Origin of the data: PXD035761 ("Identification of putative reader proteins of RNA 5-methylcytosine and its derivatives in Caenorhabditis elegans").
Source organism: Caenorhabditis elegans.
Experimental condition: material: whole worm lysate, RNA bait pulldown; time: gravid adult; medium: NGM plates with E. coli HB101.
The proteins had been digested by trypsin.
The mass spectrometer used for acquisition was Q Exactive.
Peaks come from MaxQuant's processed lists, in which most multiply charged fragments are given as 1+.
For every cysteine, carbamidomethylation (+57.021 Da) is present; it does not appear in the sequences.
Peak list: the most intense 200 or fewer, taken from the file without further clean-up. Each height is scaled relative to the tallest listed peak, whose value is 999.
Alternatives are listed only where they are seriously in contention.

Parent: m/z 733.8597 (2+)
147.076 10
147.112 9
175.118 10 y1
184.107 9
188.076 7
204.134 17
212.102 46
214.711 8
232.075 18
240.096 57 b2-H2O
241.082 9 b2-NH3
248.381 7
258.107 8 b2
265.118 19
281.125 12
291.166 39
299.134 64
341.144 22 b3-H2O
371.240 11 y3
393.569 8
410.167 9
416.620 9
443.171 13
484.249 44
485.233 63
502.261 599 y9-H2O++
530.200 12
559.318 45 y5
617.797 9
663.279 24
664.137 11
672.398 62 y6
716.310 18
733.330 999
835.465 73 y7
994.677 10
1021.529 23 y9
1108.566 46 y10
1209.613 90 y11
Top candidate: EQTSN(deam)AYISTPVR (confidence 95%)
Modifications: deamidation on N5 | Elemental formula: C62H99N17O24 | Share of listed intensity explained: 41% | Backbone bonds with an ion: 8 of 12 | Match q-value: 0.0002 | Taxon: Caenorhabditis elegans | Neutral mass: 1465.705 Da | Order taken from the database: E1-Q2, N5-A6, S9-T10, P11-V12